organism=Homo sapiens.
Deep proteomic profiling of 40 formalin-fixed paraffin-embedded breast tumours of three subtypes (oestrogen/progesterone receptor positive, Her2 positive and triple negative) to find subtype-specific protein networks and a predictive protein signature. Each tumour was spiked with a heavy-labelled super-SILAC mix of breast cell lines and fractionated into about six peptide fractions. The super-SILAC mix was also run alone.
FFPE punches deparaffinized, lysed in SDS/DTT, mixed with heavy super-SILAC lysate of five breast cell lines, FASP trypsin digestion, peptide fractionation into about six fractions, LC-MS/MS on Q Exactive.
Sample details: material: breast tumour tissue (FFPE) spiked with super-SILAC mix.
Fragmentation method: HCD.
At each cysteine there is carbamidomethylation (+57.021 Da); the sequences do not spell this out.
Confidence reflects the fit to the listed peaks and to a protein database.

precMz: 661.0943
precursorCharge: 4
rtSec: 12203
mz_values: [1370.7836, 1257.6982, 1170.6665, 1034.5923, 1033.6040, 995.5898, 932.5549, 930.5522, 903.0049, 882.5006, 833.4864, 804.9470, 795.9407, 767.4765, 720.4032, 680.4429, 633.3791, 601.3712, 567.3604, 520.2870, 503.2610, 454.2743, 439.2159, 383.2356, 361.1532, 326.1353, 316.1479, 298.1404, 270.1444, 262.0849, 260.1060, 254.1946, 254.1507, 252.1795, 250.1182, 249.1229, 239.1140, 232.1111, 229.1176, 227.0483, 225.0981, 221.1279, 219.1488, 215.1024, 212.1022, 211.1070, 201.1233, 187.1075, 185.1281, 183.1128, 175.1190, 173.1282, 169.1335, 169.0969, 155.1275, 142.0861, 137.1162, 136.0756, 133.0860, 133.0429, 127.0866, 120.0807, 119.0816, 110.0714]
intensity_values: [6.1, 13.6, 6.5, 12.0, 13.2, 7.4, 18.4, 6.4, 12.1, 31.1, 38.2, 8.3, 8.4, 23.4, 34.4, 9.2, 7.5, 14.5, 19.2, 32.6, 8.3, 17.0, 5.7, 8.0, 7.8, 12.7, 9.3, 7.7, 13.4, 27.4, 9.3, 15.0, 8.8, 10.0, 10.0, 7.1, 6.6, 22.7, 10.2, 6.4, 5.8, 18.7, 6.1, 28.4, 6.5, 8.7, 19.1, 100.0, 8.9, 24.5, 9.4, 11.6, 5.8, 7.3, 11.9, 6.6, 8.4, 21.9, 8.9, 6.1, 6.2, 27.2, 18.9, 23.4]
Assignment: DVTCVFDPVHTISHTVISLPTFR
Posterior probability: 0.99
Mods: only the fixed ones
Molecular formula: C119H185N31O35S
Protein match: Fibulin-1 (FBLN1, P23142)
Fragment assignments: {"175.1190": "y1", "520.2870": "y4", "720.4032": "y6", "833.4864": "y7", "932.5549": "y8", "1033.6040": "y9", "1170.6665": "y10", "1257.6982": "y11", "1370.7836": "y12", "804.9470": "y14++", "903.0049": "y16++", "215.1024": "b2", "316.1479": "b3", "503.2610": "y4-NH3", "795.9407": "y14-H2O++", "298.1404": "b3-H2O", "187.1075": "a2", "173.1282": "internal-VT-CO", "183.1128": "internal-VT-H2O", "201.1233": "internal-VT", "221.1279": "internal-TF-CO", "225.0981": "internal-SH", "232.1111": "internal-CV-CO", "239.1140": "internal-HT", "249.1229": "internal-TF", "260.1060": "internal-CV", "262.0849": "internal-TC", "361.1532": "internal-VTC", "110.0714": "imm H", "120.0807": "imm F", "133.0429": "imm C(cam)"}